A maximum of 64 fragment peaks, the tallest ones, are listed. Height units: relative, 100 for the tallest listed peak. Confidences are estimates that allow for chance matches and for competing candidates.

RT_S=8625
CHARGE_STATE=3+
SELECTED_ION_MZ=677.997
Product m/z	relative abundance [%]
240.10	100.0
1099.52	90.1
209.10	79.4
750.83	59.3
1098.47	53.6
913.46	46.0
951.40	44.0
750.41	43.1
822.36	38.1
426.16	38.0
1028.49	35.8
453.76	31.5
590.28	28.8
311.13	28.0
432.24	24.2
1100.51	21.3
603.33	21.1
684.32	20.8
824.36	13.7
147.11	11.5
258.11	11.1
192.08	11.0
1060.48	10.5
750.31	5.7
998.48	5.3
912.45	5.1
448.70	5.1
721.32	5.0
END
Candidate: AHAGKLENIFETMGQEEK
Match confidence: probable
Modifications: none
Elemental formula: C87H138N24O30S
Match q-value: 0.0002
Measured neutral mass: 2030.969 Da
Peaks accounted for: y1 147.11, b2 209.10, y5 590.28, y6 721.32, y7 822.36, y16++ 912.45, y8 951.40, y9 1098.47

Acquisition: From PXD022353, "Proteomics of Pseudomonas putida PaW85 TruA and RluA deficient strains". Species: Pseudomonas putida KT2440. The sample: strain: PaW85 (KT2440 isogenic); material: whole cells; genotype: truA deletion; medium: M9 glucose + casamino acids; time: mid-log phase. Digestion protease: trypsin. These spectra were measured on LTQ Orbitrap XL.